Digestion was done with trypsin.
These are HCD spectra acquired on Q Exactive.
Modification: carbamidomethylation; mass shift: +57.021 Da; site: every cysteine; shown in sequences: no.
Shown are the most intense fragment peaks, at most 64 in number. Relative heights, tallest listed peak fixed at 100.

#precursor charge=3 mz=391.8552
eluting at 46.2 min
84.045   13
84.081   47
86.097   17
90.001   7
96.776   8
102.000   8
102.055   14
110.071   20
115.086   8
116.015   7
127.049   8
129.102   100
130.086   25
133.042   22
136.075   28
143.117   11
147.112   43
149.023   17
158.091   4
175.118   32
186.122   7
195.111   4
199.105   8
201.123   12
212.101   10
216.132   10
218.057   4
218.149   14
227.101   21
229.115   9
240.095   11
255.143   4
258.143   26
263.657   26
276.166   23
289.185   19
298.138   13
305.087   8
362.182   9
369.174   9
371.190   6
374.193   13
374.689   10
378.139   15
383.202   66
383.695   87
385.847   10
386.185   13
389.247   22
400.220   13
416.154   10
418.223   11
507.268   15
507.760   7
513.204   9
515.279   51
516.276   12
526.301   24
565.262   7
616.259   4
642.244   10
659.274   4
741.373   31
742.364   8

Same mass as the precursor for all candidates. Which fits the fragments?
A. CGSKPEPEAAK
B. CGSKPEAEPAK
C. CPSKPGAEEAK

Answer: A
b and y ions matched to peaks: 12 for A, 10 for B and 3 for C.

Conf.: 99%
Ion assignments: 84.05 [immonium E-H2O]; 84.08 [immonium K-NH3]; 102.06 [immonium E]; 129.10 [y1-H2O]; 130.09 [y1-NH3]; 133.04 [a1]; 147.11 [y1]; 201.12 [y2-NH3]; 218.06 [b2]; 218.15 [y2]; 258.14 [y5 2+]; 289.19 [y3]; 298.14 [internal PEA]; 305.09 [b3]; 362.18 [y7-H2O 2+]; 369.17 [internal PEAA]; 371.19 [y7 2+]; 385.85 [prec-H2O 3+]; 386.19 [prec-NH3 3+]; 400.22 [y4-H2O]; 416.15 [b4-NH3]; 418.22 [y4]; 507.27 [y10 2+]; 513.20 [b5-NH3]; 515.28 [y5]; 642.24 [b6-NH3]; 659.27 [b6]; 741.37 [y7]